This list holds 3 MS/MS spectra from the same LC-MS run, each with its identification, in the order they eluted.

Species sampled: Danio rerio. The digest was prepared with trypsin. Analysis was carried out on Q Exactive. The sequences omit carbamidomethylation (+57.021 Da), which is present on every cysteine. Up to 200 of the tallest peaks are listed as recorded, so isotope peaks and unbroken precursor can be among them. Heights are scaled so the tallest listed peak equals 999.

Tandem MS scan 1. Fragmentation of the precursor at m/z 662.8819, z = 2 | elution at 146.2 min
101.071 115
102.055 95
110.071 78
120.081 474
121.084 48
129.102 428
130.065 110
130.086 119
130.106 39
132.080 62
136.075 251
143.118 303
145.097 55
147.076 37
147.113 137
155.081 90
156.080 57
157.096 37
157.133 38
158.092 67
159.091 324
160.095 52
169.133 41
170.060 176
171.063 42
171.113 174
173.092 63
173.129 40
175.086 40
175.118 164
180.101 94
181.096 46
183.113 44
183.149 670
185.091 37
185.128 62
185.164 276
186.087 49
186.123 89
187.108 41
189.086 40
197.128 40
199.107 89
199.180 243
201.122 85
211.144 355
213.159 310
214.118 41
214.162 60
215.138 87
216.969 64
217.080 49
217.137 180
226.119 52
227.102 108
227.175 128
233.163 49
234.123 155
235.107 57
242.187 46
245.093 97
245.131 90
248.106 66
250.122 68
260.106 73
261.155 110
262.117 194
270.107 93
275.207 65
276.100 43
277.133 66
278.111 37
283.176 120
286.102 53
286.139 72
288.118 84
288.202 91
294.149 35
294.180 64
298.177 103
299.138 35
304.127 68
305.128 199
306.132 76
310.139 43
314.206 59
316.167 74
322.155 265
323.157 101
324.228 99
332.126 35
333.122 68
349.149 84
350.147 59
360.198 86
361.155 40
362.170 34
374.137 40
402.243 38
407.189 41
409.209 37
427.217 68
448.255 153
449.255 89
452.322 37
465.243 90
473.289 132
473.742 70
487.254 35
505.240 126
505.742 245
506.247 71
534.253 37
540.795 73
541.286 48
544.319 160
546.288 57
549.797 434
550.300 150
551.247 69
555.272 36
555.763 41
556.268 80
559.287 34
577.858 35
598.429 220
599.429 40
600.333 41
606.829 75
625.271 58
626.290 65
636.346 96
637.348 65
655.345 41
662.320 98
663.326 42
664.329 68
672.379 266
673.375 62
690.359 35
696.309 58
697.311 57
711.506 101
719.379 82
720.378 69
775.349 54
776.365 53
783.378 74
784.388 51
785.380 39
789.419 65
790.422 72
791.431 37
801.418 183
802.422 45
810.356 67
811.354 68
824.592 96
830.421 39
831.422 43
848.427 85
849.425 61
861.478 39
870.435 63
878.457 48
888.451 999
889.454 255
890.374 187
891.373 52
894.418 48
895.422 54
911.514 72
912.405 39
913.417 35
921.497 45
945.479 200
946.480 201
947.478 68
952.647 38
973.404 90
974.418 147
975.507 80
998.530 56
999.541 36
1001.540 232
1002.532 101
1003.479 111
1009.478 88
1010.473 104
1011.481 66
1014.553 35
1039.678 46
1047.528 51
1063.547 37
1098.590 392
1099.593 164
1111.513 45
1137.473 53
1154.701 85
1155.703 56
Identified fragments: y8 = 888.45, y10++ = 549.80, y10 = 1098.59, y6 = 672.38, y8 iso1 = 889.45, a2 = 199.18, y9 = 1001.54, y7 = 801.42, y10 iso1 = 1099.59, y1 = 175.12, y5 = 544.32, y10++ iso1 = 550.30, b2 = 227.18, imm Q = 101.07, internal PLS = 298.18, b3 = 324.23, imm E = 102.06, y3 = 360.20, y10-H2O++ = 540.80, internal PLSE = 427.22, y1-NH3 = 158.09, y8-H2O = 870.44, y10-NH3++ = 541.29, y7 iso1 = 802.42, y6-NH3 = 655.35
Matches:
1. LLPLSEQAINAR [0.99]
Monoisotopic mass: 1323.7510 Da; Error: -1.4 ppm; Source protein: Plectin isoform X1 (plecb, A0A8M9PDC8); Stretches of unproven order: A8-I9, N10-A11
Apparently also in the isolation window: VLTPEM(ox)YANLR (2+, m/z 661.84): b2 = 213.16, y2 = 288.20, b3 = 314.21, y3 = 402.24, y5 = 636.35, y6 = 783.38, y8 = 1009.48

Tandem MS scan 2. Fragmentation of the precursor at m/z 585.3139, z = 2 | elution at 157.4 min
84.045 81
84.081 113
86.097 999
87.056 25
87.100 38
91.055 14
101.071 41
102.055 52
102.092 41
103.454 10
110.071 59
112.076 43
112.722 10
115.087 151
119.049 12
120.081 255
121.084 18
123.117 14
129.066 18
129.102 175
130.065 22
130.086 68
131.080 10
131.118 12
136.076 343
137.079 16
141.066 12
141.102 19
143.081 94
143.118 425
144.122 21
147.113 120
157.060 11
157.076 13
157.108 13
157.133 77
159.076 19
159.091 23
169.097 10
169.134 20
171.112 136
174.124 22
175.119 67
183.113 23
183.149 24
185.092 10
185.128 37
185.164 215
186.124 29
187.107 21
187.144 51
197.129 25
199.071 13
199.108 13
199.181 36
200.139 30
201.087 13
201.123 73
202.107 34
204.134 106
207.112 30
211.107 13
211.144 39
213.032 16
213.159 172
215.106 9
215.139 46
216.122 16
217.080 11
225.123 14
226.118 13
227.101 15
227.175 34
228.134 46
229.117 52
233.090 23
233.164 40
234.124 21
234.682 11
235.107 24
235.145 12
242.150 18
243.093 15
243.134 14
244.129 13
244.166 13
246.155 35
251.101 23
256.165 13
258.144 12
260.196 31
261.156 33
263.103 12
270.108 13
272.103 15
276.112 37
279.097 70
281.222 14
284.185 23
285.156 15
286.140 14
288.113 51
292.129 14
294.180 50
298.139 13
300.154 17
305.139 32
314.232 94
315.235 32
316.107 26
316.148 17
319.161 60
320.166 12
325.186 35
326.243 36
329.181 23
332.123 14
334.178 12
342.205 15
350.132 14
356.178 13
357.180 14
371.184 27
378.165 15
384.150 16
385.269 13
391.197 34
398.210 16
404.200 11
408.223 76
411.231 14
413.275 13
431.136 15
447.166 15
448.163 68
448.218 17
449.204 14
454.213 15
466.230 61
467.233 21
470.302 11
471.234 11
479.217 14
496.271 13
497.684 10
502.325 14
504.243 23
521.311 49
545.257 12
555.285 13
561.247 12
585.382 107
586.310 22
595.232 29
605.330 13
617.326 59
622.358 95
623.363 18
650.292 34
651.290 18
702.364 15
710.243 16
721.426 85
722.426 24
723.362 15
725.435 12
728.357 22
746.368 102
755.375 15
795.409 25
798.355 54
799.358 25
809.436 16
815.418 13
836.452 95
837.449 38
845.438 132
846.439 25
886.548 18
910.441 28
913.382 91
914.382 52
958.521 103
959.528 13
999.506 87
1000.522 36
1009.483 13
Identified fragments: imm L/I = 86.10, a2 = 143.12, imm Y = 136.08, imm F = 120.08, y1-H2O = 129.10, b2 = 171.11, y1 = 147.11, imm K-NH3 = 84.08, y5 = 622.36, y7 = 836.45, y8 = 999.51, y6 = 721.43, y3 = 408.22, internal VT = 201.12, internal YD = 279.10, y1-NH3 = 130.09, internal TL-CO = 187.14, y2 = 294.18, y4 = 521.31, internal LN = 228.13, internal TL = 215.14, imm L/I iso1 = 87.10, y7 iso1 = 837.45, y3-NH3 = 391.20, internal LN-CO = 200.14, internal TL-H2O = 197.13, imm N = 87.06, y6 iso1 = 722.43, internal VT-H2O = 183.11, internal TLN = 329.18, internal YD-CO = 251.10, a2 iso1 = 144.12, imm F iso1 = 121.08, y5 iso1 = 623.36, internal DVT = 316.15, imm Y iso1 = 137.08, internal VYD = 378.17, internal YDVT = 479.22, b4 = 449.20, y5-NH3 = 605.33, internal DVT-H2O = 298.14, b3 = 334.18
Matches:
1. AVYDVTLNFK [0.99]
Monoisotopic mass: 1168.6128 Da; Error: +0.4 ppm; Source protein: 1-acyl-sn-glycerol-3-phosphate acyltransferase gamma isoform X1 (agpat3, A0AC58IBI8); Stretches of unproven order: A1-V2
Apparently also in the isolation window: VLLVELEEAR (2+, m/z 585.84): y1 = 175.12, b2 = 213.16, y2 = 246.16, b3 = 326.24, y4 = 504.24, y5 = 617.33, y6 = 746.37, y7 = 845.44, y8 = 958.52

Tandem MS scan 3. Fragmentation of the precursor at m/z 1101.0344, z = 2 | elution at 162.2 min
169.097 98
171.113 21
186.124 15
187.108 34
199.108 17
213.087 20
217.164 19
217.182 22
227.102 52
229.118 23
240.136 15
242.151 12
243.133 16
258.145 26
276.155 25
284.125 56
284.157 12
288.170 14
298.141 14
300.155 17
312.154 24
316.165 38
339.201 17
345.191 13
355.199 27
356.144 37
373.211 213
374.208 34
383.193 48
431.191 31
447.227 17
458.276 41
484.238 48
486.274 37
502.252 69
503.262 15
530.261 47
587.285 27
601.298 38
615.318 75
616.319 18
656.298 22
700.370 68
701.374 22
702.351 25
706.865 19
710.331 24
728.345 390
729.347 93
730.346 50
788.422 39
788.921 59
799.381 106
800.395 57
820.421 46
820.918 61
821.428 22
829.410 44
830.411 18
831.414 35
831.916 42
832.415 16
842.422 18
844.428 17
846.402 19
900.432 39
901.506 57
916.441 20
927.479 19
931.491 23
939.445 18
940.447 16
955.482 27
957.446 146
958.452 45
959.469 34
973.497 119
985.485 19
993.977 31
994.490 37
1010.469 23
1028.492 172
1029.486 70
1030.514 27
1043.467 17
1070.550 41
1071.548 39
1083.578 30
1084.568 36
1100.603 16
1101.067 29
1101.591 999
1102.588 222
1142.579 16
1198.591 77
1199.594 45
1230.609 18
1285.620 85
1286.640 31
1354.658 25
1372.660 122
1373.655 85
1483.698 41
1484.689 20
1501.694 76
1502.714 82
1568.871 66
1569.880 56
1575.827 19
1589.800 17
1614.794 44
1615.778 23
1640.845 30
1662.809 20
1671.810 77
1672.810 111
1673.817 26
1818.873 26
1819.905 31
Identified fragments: y6 = 728.35, y3 = 373.21, y10 = 1028.49, y9 = 957.45, y14 = 1372.66, y17 iso1 = 1672.81, y7 = 799.38, internal PA = 169.10, y6 iso1 = 729.35, y13 = 1285.62, y14 iso1 = 1373.66, y17 = 1671.81, y12 = 1198.59, y15 = 1501.69, internal PAFGLE = 615.32, y4 = 502.25, b7 = 700.37, internal DPA = 284.13, internal PE = 227.10, y6 iso2 = 730.35, b4 = 383.19, y4-H2O = 484.24, b5 = 530.26, y12 iso1 = 1199.59, y9 iso1 = 958.45, b8 = 829.41, y16 = 1614.79, y15-H2O = 1483.70, y8 = 900.43, internal PAF = 316.17, internal PAFGL = 486.27, internal PEE = 356.14, a2 = 187.11, internal DPAF = 431.19, y20++ = 993.98, b6 = 587.29, y3-H2O = 355.20, y18 = 1818.87, y2-H2O = 258.15, y17 iso2 = 1673.82, y14-H2O = 1354.66, y2 = 276.16, b3 = 312.15, y6-H2O = 710.33, y10-H2O = 1010.47, b7 iso1 = 701.37, internal GL = 171.11, y15-H2O iso1 = 1484.69, b9 = 916.44, internal DP = 213.09, y20-NH3++ = 985.49, b8 iso1 = 830.41, internal PAFGLE iso1 = 616.32, y9-H2O = 939.45, internal FGLE = 447.23, internal PE-CO = 199.11, internal GLE = 300.16, y9-H2O iso1 = 940.45, internal LE = 243.13, internal APE = 298.14, a3 = 284.16, internal GIA = 242.15
Matches:
1. VDPAFGLESSGIAGTAPEEPEK [0.99]
Monoisotopic mass: 2200.0536 Da; Error: +0.3 ppm; Source protein: SWI/SNF complex subunit SMARCC1 isoform X1 (smarcc1a, F1Q9K1); Stretches of unproven order: V1-D2, G11-I12, P17-E18, E21-K22